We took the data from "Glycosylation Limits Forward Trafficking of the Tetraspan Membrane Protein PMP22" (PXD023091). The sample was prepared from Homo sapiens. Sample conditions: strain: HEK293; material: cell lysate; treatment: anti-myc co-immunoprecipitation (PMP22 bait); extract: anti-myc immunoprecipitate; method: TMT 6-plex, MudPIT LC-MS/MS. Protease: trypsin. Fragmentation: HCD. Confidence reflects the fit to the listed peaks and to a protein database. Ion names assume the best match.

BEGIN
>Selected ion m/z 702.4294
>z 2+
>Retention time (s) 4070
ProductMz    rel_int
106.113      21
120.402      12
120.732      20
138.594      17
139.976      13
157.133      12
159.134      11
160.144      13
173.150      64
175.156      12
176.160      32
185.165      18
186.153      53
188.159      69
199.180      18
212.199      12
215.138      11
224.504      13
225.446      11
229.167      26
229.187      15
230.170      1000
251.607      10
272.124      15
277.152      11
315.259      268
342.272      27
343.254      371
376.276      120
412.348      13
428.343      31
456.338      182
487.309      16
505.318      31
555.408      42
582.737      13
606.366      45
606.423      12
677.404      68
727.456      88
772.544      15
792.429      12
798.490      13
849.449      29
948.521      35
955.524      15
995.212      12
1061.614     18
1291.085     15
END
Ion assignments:
| m/z | ion |
|---|---|
| 376.28 | y(1) |
| 505.32 | y(2) |
| 606.37 | y(3) |
| 677.40 | y(4) |
| 792.43 | y(5) |
| 849.45 | y(6) |
| 948.52 | y(7) |
| 1061.61 | y(8) |
| 343.25 | b(1) |
| 456.34 | b(2) |
| 555.41 | b(3) |
| 727.46 | b(5) |
| 798.49 | b(6) |
| 487.31 | y(2)-H2O |
| 315.26 | a(1) |
| 428.34 | a(2) |
| 272.12 | int(VGD) |
| 230.17 | tag ion |
Sequence: (+229.16)-IIVGDATEK(+229.16) (99%)
Modifications: a TMT 6/10/11-plex tag on the N-terminus and a TMT 6/10/11-plex tag on K9; Chemical formula: C57[13C]8H112N12[15N]2O19; Theoretical neutral mass: 1402.8437 Da; Mass error: +0.4 ppm; Bond coverage: 8 of 8; Species: Homo sapiens; Order taken from the database: none